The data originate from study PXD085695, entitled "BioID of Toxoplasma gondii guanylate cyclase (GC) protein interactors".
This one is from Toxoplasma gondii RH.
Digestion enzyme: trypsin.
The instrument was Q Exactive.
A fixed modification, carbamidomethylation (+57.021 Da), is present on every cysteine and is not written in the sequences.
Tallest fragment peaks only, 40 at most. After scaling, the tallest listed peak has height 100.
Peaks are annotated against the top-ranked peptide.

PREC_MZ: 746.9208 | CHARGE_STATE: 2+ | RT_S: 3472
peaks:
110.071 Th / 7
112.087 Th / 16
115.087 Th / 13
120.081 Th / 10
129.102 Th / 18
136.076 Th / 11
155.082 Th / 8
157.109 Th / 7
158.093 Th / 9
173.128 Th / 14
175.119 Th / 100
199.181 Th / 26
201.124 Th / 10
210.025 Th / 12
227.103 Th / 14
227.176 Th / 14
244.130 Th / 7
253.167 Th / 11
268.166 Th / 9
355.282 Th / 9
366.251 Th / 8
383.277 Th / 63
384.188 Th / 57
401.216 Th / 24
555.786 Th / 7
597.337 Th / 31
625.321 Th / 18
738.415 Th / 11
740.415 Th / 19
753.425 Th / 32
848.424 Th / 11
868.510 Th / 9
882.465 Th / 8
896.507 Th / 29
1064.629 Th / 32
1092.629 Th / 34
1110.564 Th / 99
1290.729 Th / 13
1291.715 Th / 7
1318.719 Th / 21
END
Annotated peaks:
175.119  y1
1110.564  y10
383.277  b3
384.188  y3-NH3
1092.629  b10
753.425  y7
1064.629  a10
597.337  y5
896.507  b8
199.181  a2
401.216  y3
1318.719  b12
740.415  b6
625.321  y11-NH3++
112.087  immonium R-NH3
227.176  b2
227.103  internal PE
1290.729  a12
738.415  prec-NH3++
868.510  a8
355.282  a3
158.093  y1-NH3
366.251  b3-NH3
882.465  y8
555.786  y10++
157.109  y1-H2O
Proposed peptides:
  LLRPMEGVPVPER [99%]
Modifications: none | Bonds covered: 7 of 12 | Taxon: Toxoplasma gondii